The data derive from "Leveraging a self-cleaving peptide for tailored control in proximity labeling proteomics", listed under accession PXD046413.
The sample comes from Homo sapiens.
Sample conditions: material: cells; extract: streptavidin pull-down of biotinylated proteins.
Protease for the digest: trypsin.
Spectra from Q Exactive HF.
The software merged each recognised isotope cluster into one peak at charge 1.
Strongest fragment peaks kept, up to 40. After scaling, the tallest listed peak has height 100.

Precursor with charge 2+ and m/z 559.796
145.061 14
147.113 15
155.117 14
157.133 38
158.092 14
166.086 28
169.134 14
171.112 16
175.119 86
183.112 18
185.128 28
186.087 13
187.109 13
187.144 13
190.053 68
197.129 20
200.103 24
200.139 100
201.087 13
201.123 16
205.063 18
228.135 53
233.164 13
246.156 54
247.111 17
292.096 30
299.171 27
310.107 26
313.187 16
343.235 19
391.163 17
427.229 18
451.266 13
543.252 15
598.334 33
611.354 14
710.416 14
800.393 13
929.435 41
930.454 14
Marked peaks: 310.107 -> y3+; 228.135 -> b2+; 299.171 -> b3+; 427.229 -> b4+; 611.354 -> b6+; 710.416 -> b7+; 145.061 -> y2-H2O+; 292.096 -> y3-H2O+; 391.163 -> y4-H2O+; 200.139 -> a2+; 313.187 -> internal IAQ
Interpretation: NIAQIAVVM(ox)GS
P(correct): 99%
Formula: C47H83N13O16S
Theoretical neutral mass: 1117.5801 Da
Share of listed intensity explained: 32%
Backbone bonds with an ion: 6 of 10
Source protein: Methylcrotonoyl-CoA carboxylase beta chain, mitochondrial (MCCC2, Q9HCC0)
Residues: 205-215
Precursor neutral mass: 1117.577 Da
Residues whose order the peaks leave open: N1-I2, I5-A6, M9-S11